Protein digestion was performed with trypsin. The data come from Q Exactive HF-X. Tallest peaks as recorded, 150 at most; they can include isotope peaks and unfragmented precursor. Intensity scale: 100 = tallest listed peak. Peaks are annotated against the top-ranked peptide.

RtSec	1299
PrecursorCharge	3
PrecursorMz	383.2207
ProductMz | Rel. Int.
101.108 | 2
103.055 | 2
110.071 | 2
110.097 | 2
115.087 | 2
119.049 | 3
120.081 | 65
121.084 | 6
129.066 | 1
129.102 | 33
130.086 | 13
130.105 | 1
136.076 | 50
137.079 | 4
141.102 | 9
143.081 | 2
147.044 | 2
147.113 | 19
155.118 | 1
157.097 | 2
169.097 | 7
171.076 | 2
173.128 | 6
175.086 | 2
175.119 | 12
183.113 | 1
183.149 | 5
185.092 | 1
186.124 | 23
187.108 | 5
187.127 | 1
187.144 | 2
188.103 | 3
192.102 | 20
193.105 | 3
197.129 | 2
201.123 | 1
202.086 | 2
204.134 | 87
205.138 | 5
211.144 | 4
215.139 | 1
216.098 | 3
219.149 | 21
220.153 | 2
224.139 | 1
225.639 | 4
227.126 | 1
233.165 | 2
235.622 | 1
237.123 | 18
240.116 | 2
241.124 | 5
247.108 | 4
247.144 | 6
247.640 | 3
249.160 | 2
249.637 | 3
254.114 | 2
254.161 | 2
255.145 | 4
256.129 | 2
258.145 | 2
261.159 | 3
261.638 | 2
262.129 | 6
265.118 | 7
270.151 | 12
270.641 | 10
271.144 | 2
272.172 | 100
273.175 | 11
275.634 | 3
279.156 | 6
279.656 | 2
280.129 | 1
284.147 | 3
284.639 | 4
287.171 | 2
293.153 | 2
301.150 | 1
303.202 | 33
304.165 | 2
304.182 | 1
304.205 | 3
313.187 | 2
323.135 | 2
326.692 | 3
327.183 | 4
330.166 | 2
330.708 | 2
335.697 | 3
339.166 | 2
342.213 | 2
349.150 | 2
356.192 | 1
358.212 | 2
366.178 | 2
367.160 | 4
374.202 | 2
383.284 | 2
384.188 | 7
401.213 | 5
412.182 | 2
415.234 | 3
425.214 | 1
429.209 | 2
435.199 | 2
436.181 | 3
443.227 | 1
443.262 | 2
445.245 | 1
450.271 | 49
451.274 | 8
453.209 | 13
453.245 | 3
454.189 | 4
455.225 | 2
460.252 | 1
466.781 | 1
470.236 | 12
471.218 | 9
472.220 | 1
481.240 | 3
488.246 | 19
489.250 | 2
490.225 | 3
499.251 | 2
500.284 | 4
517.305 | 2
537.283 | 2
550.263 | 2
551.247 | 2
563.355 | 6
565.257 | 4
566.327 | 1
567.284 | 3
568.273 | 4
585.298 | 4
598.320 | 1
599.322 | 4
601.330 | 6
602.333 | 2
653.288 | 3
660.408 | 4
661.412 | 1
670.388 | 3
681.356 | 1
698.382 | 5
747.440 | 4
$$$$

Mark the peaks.
204.134,y2
120.081,Imm-F
450.271,y4
303.202,y3
129.102,y1-H2O
186.124,y2-H2O
219.149,internal FV-CO
488.246,b4
147.113,y1
130.086,y1-NH3
470.236,b4-H2O
471.218,b4-NH3
451.274,y4 iso1
121.084,Imm-F iso1
247.144,internal FV
563.355,y5
187.108,y2-NH3
183.149,internal PL-CO
205.138,y2 iso1
401.213,b3
698.382,b6
660.408,y6
585.298,b5
284.639,b5-NH3^2
225.639,y4^2
568.273,b5-NH3
211.144,internal PL
747.440,y7
188.103,a2
261.159,internal LF
567.284,b5-H2O
304.205,y3 iso1
216.098,b2
284.147,b5-H2O^2
670.388,a6
358.212,internal PLF
157.097,internal VG
293.153,b5^2
489.250,b4 iso1
304.165,internal FVG
101.108,Imm-K
220.153,internal FV-CO iso1
374.202,internal TK[Carbamidomethyl]S
287.171,internal TK[Carbamidomethyl]
330.708,y6^2
233.165,internal LF-CO
517.305,y9^2
661.412,y6 iso1
356.192,internal TK[Carbamidomethyl]S-H2O
130.105,y1-H2O iso1
185.092,internal SP
681.356,b6-NH3
235.622,b4-H2O^2
460.252,a4
187.127,y2-H2O iso1
466.781,y8^2
445.245,internal SPLF
472.220,b4-NH3 iso1

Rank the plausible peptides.
NTK[Carbamidomethyl]SPLFVGK
Assignment confidence: 90%
Competing matches: none

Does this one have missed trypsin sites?
Missed cleavages: none.

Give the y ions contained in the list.
y1, y2, y3, y4, y5, y6, y7, y8 and y9.

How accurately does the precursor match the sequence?
The mass error is +0.5 ppm, as the calculated m/z is 383.2205.